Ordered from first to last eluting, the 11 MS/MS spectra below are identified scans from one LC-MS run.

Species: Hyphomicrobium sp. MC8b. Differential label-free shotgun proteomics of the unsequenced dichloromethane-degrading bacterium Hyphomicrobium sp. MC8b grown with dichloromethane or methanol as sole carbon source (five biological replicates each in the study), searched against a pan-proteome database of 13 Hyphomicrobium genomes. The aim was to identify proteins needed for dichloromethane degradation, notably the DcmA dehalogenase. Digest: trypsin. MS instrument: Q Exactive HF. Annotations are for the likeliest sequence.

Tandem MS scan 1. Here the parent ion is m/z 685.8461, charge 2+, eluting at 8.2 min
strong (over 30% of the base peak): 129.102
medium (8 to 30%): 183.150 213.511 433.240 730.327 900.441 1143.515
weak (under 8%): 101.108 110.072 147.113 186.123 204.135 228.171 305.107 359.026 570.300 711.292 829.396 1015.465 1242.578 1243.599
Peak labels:
ion	m/z
y1	147.113
y2	204.135
y5	433.240
y6	570.300
y7	730.327
y8	829.396
y9	900.441
y10	1015.465
y12	1143.515
y13	1242.578
b2	228.171
y1-H2O	129.102
y2-H2O	186.123
a1	101.108
H immonium	110.072
Possible sequences:
  KVGADAVC(cam)HGATGK: very high, 99%
Mods: carbamidomethylation on C8 | Precursor error: +0.3 ppm | Matched intensity: 81% | Bond coverage: 10 of 13 | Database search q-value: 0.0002 | Residues the ladder does not order: G3-A4, G10-T12

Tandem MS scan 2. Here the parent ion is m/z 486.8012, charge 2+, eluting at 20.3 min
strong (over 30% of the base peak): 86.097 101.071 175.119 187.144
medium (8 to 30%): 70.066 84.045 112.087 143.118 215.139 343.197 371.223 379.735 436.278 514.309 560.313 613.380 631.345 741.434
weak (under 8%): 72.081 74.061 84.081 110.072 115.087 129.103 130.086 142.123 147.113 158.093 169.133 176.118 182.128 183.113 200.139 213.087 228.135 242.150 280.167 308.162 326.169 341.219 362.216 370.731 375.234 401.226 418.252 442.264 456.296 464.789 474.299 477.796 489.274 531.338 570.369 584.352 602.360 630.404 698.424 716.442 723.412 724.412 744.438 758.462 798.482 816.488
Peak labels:
ion	m/z
y1	175.119
y3	418.252
y4	531.338
y5	630.404
y6	758.462
y6^2+	379.735
y7^2+	436.278
b2	215.139
b3	343.197
b4	442.264
b7	798.482
y1-NH3	158.093
y3-NH3	401.226
y4-NH3	514.309
y5-NH3	613.380
y6-NH3	741.434
y6-H2O^2+	370.731
y6-NH3^2+	371.223
b3-NH3	326.169
a1	74.061
a2	187.144
precursor-H2O^2+	477.796
internal QV-CO	200.139
internal QV	228.135
internal IQ	242.150
internal IQV	341.219
V immonium	72.081
Q-NH3 immonium	84.045
L/I immonium	86.097
Q immonium	101.071
R-NH3 immonium	112.087
Possible sequences:
  TIQVLSRR: very high, 99%
Mods: none | Precursor error: +0.2 ppm | Matched intensity: 72% | Bond coverage: 6 of 7 | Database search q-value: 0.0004 | Residues the ladder does not order: S6-R7

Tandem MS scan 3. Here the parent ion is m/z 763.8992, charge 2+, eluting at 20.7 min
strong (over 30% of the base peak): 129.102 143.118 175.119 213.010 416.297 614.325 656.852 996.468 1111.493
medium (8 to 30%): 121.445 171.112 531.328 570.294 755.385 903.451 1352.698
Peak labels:
ion	m/z
y1	175.119
y3	416.297
y4	531.328
y8	903.451
y11^2+	614.325
b2	171.112
b10	996.468
b11	1111.493
b13	1352.698
y10-NH3^2+	570.294
a2	143.118
precursor-NH3^2+	755.385
Possible sequences:
  GIEAPRGEADDLKR: high, 90%
Mods: none | Precursor error: -0.7 ppm | Matched intensity: 73% | Bond coverage: 6 of 13 | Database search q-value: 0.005 | Residues the ladder does not order: G1-I2, A4-R6, G7-D10, L12-K13

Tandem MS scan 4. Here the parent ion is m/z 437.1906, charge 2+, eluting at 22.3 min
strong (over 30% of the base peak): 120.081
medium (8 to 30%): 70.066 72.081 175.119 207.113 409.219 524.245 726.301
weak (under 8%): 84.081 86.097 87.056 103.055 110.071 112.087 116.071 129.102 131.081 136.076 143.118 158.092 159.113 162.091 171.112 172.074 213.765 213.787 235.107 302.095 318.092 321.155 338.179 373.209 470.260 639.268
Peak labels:
ion	m/z
y1	175.119
y2	338.179
y3	409.219
y4	524.245
y5	639.268
y6	726.301
b2	235.107
y1-NH3	158.092
y2-NH3	321.155
a2	207.113
internal DDA	302.095
internal SDD	318.092
R-NH3 immonium	112.087
F immonium	120.081
Y immonium	136.076
Possible sequences:
  FSDDAYR: very high, 99%
Mods: none | Precursor error: +0.2 ppm | Matched intensity: 73% | Bond coverage: 6 of 6 | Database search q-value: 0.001 | Residues the ladder does not order: none

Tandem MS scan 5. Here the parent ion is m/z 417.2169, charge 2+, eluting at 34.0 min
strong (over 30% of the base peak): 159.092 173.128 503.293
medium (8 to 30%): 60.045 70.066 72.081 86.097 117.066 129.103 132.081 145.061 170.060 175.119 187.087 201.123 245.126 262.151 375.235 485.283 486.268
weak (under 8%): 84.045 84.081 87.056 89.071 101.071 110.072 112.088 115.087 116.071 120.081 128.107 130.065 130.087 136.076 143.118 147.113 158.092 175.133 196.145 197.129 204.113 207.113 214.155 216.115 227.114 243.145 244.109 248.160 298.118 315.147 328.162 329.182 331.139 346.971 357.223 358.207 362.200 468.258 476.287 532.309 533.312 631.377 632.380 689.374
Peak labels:
ion	m/z
y1	175.119
y2	262.151
y3	375.235
y4	503.293
y5	689.374
b2	145.061
b3	331.139
y1-NH3	158.092
y2-NH3	245.126
y3-H2O	357.223
y3-NH3	358.207
y4-H2O	485.283
y4-NH3	486.268
y4-H2O^2+	243.145
a1	60.045
a2	117.066
internal LS-CO	173.128
internal LS	201.123
internal GW-CO	216.115
internal GW	244.109
internal WQ	315.147
internal QLS	329.182
Q-NH3 immonium	84.045
L/I immonium	86.097
Q immonium	101.071
R-NH3 immonium	112.088
W immonium	159.092
Possible sequences:
  SGWQLSR: very high, 99%
Mods: none | Precursor error: +0.1 ppm | Matched intensity: 69% | Bond coverage: 5 of 6 | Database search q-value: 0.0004 | Residues the ladder does not order: S1-G2

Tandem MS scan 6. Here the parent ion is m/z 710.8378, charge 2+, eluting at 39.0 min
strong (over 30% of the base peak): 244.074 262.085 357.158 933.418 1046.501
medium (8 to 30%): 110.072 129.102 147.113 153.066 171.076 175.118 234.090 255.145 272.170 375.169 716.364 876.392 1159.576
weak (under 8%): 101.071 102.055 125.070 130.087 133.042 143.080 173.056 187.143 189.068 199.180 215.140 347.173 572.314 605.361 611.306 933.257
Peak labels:
ion	m/z
y1	175.118
y2	272.170
y6	572.314
y8	716.364
y9	876.392
y10	933.418
y11	1046.501
y12	1159.576
b2	262.085
b3	375.169
y2-NH3	255.145
b2-H2O	244.074
b3-H2O	357.158
a1	133.042
a2	234.090
a3	347.173
internal TI-CO	187.143
internal TI	215.140
Possible sequences:
  C(cam)TILGC(cam)GSSGGVPR: very high, 99%
Mods: carbamidomethylation on C1 and carbamidomethylation on C6 | Precursor error: +0.8 ppm | Matched intensity: 80% | Bond coverage: 8 of 13 | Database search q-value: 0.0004 | Residues the ladder does not order: C1-T2, G7-S8, S9-V12

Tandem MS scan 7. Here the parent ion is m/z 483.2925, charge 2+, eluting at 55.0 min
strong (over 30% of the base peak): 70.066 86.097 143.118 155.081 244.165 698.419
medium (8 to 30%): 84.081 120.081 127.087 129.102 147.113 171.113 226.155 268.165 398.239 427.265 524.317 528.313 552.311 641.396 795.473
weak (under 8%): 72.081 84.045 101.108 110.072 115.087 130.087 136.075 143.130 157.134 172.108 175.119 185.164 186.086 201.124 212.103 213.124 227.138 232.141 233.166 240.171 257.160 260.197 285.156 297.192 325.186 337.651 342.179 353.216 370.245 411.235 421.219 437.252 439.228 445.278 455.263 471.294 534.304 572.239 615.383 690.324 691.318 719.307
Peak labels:
ion	m/z
y1	147.113
y2	244.165
y5	471.294
y6	528.313
y7	641.396
y8	698.419
y9	795.473
y9^2+	398.239
b2	171.113
b3	268.165
b4	325.186
b7	552.311
y1-H2O	129.102
y1-NH3	130.087
y2-H2O	226.155
y2-NH3	227.138
b7-H2O	534.304
a2	143.118
a3	240.171
a4	297.192
a7	524.317
internal PG-CO	127.087
internal PG	155.081
internal GLGG	285.156
internal PGLGGG	439.228
P immonium	70.066
K-NH3 immonium	84.081
L/I immonium	86.097
K immonium	101.108
Possible sequences:
  GLPGLGGGLPK: very high, 99%
Mods: none | Precursor error: -0.1 ppm | Matched intensity: 83% | Bond coverage: 8 of 10 | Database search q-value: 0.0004 | Residues the ladder does not order: G1-L2, G8-L9

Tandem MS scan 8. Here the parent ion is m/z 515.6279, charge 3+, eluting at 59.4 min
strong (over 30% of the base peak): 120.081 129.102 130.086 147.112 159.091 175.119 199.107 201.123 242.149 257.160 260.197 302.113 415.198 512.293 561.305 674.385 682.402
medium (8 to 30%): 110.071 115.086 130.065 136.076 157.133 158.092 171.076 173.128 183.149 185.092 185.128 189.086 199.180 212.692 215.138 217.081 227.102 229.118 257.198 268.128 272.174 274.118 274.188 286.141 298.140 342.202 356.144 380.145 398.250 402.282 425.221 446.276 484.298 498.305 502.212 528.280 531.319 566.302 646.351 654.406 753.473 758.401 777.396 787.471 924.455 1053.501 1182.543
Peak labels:
ion	m/z
y1	147.112
y2	260.197
y3	446.276
y4	561.305
y5	674.385
y6	787.471
b2	257.198
b2^2+	129.102
b7	758.401
y1-NH3	130.086
internal PST-H2O	268.128
internal PST	286.141
internal LLD	342.202
internal LDW	415.198
internal PSTSE	502.212
internal LLDW	528.280
W immonium	159.091
Possible sequences:
  KKPSTSELLDWLK: very high, 99%
Mods: none | Precursor error: +0.6 ppm | Matched intensity: 35% | Bond coverage: 7 of 12 | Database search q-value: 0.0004 | Residues the ladder does not order: P3-E7

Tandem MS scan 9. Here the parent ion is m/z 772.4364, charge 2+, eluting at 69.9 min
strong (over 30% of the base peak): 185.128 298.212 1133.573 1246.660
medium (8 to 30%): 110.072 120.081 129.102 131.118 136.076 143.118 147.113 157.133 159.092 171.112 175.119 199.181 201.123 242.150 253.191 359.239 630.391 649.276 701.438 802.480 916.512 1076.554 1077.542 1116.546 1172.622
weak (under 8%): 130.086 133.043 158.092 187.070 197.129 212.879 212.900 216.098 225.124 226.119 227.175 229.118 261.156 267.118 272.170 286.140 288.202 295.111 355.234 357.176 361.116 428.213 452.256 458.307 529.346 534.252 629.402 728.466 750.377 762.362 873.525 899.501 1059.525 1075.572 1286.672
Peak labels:
ion	m/z
y1	175.119
y2	288.202
y3	359.239
y4	458.307
y5	529.346
y6	630.391
y7	701.438
y8	802.480
y9	916.512
y10	1076.554
y11	1133.573
y12	1246.660
b2	185.128
b3	298.212
y1-NH3	158.092
y9-NH3	899.501
y10-NH3	1059.525
y11-NH3	1116.546
a2	157.133
internal LL-CO	199.181
internal NT	216.098
internal LL	227.175
internal AVA	242.150
internal ALLG	355.234
C(cam) immonium	133.043
Possible sequences:
  LALLGC(cam)NTATAVALR: very high, 99%
Mods: carbamidomethylation on C6 | Precursor error: +2.0 ppm | Matched intensity: 62% | Bond coverage: 13 of 14 | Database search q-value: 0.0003 | Residues the ladder does not order: L1-A2
Further peaks fit a co-eluting peptide: GIDAALLQLDGTDNK (2+), giving y1 147.113, b2 171.112, y2 261.156, b3 286.140, b4 357.176, b5 428.213, y5 534.252, y6 649.276, y7 762.362

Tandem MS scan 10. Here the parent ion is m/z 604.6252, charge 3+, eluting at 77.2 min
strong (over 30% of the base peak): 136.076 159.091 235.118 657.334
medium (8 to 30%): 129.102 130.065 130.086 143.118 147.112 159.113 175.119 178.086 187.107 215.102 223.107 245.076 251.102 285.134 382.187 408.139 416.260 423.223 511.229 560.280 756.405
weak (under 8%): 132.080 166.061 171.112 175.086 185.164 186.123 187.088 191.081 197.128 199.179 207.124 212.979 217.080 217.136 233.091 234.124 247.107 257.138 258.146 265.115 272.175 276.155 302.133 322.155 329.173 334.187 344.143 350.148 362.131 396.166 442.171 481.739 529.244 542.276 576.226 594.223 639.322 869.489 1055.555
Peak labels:
ion	m/z
y1	147.112
y2	276.155
y3	423.223
y4	560.280
y5	657.334
y5^2+	329.173
y6	756.405
y7	869.489
y8	1055.555
b2	251.102
y1-H2O	129.102
y1-NH3	130.086
y2-H2O	258.146
y4-H2O	542.276
y5-H2O	639.322
b2-H2O	233.091
b5-H2O	576.226
a2	223.107
internal SV-CO	159.113
internal SV	187.107
internal VP	197.128
internal PH-CO	207.124
internal VD	215.102
internal DE-CO	217.080
internal PH	235.118
internal DE	245.076
internal HF-CO	257.138
internal HF	285.134
internal SVD	302.133
internal YW-CO	322.155
internal VPH	334.187
internal VDE	344.143
internal YW	350.148
internal PHF	382.187
internal DEY	408.139
internal PHFE	511.229
internal DEYW	594.223
Y immonium	136.076
W immonium	159.091
Possible sequences:
  YSVDEYWLVPHFEK: very high, 99%
Mods: none | Precursor error: -1.6 ppm | Matched intensity: 79% | Bond coverage: 9 of 13 | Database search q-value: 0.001 | Residues the ladder does not order: Y1-S2, V3-Y6

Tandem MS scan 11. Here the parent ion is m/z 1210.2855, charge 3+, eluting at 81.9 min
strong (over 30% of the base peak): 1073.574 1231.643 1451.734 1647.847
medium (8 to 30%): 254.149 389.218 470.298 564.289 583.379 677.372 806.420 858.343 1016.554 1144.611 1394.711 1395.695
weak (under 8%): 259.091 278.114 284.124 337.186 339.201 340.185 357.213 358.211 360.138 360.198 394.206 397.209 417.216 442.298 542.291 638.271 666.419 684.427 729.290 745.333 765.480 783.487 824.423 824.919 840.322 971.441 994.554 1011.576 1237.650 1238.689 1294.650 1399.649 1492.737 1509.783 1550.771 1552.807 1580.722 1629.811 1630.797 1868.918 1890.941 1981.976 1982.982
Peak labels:
ion	m/z
y3	360.198
y5	564.289
y6	677.372
y7	806.420
y9	1016.554
y10	1073.574
y11	1144.611
y12	1231.643
y13	1394.711
y14	1451.734
y15	1550.771
y16	1647.847
y16^2+	824.423
b3	357.213
b4	470.298
b5	583.379
b6	684.427
b7	783.487
b9	1011.576
b15	1509.783
b18	1868.918
b19	1981.976
y16-H2O	1629.811
y16-NH3	1630.797
b3-H2O	339.201
b3-NH3	340.185
b6-H2O	666.419
b7-H2O	765.480
b9-NH3	994.554
b31-H2O^2+	1552.807
internal PVG	254.149
internal EE	259.091
internal PEG	284.124
internal TEE	360.138
internal GPLE	397.209
internal PVGY	417.216
y16^2+ isotope	824.919
b19 isotope	1982.982
Possible sequences:
  DKLILTVNNPEGGSATEEIPVGYSAGPLEIGFNAR: very high, 99%
Mods: none | Precursor error: -2.0 ppm | Matched intensity: 85% | Bond coverage: 20 of 34 | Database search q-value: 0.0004 | Residues the ladder does not order: D1-L3, P10-A15, T16-E18, P27-L28, G31-F32, N33-R35